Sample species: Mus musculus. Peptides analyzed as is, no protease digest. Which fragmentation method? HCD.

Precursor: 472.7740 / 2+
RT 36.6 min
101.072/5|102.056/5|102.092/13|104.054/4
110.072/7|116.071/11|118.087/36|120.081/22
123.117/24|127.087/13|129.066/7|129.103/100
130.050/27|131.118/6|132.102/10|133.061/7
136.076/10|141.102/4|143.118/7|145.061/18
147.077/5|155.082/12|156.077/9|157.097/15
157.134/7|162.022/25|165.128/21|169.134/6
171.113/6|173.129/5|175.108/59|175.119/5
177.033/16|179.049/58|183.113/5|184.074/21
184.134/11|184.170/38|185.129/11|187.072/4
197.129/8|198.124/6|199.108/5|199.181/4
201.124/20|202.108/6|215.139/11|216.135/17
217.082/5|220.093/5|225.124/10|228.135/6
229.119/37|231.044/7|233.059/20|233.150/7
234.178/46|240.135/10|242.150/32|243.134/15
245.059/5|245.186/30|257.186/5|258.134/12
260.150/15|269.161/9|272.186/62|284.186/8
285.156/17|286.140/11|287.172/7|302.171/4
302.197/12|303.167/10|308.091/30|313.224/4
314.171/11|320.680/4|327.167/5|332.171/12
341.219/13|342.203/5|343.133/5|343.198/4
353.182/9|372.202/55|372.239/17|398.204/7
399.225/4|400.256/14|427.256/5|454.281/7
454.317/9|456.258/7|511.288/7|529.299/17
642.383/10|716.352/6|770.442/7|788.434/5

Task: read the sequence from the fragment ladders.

Precursor m/z 472.7740 at 2+ works out to 943.533 Da neutral mass.

y series, C-terminal residue first, counted from water plus a proton (19.018):
y1 118.087: +99.069 = V
y2 175.108: +57.021 = G
y3 303.167: +128.059 = Q
Beyond the last y ion, up to the whole peptide (MH+): 641.37 = a gap, not read here

Starting from a proton (1.007), the b series reads from the N-terminus:
b2 216.135: +215.128 = maybe K + S; order not shown
b3 287.172: +71.037 = A
b4 400.256: +113.084 = L/I
b5 529.299: +129.043 = E
b6 642.383: +113.084 = L/I
b7 770.442: +128.059 = Q
The whole peptide (MH+ - H2O) lies 156.09 above the last b ion, matching maybe R, or G + V; order not shown

Reading, N- to C-terminus: <gap 215.128>ALELQGV (unresolved stretches are given as masses). Mass does not tell L from I, so L stands for either.

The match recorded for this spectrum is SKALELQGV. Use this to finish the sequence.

Gap 215.128 -> SK (215.127)
Its calculated mass is 943.534 Da, and the precursor gives 943.533.

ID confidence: near certain, 99%
Matched peaks: immonium Q = 101.072 | immonium E = 102.056 | y1 = 118.087 | y2-H2O = 157.097 | y2 = 175.108 | b2-H2O = 198.124 | b2-NH3 = 199.108 | b2 = 216.135 | b3-H2O = 269.161 | y3-H2O = 285.156 | y3-NH3 = 286.140 | b3 = 287.172 | y3 = 303.167 | y4-NH3 = 399.225 | b4 = 400.256 | b5-H2O = 511.288 | b5 = 529.299 | b6 = 642.383 | b7 = 770.442